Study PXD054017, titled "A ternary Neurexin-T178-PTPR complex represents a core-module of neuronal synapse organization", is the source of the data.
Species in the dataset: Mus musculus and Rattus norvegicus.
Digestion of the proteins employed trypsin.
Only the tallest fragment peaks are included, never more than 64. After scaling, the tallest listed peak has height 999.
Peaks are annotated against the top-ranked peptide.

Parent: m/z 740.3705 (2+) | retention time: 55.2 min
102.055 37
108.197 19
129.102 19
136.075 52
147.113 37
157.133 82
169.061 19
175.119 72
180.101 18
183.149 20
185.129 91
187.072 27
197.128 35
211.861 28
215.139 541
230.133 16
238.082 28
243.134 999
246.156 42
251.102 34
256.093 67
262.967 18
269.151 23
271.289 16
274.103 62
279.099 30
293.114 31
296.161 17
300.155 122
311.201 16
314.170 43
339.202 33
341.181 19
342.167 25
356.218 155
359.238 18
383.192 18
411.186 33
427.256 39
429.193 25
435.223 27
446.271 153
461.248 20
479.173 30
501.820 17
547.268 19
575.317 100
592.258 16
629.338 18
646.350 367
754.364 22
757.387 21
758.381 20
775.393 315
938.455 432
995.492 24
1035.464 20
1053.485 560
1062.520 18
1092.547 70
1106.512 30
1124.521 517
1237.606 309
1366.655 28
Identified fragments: y1 at 175.119, y2 at 246.156, y3 at 359.238, y4 at 446.271, y5 at 575.317, y6 at 646.350, y7 at 775.393, y8 at 938.455, y9 at 1053.485, y10 at 1124.521, y11 at 1237.606, y12 at 1366.655, b2 at 243.134, b3 at 356.218, b4 at 427.256, y7-H2O at 757.387, y9-H2O at 1035.464, y10-H2O at 1106.512, a2 at 215.139, internal LA-CO at 157.133, internal LA at 185.129, internal AD at 187.072, internal DY-CO at 251.102, internal DY at 279.099, internal YE at 293.114, internal ELA-H2O at 296.161, internal LAD at 300.155, internal ELA at 314.170, immonium E at 102.055, immonium Y at 136.075
Proposed peptide: LELADYEAESLAR (confidence 99%)
Elemental formula: C64H102N16O24
Calculated monoisotopic mass: 1478.7253 Da
Mass error: +0.8 ppm
Explained intensity: 86%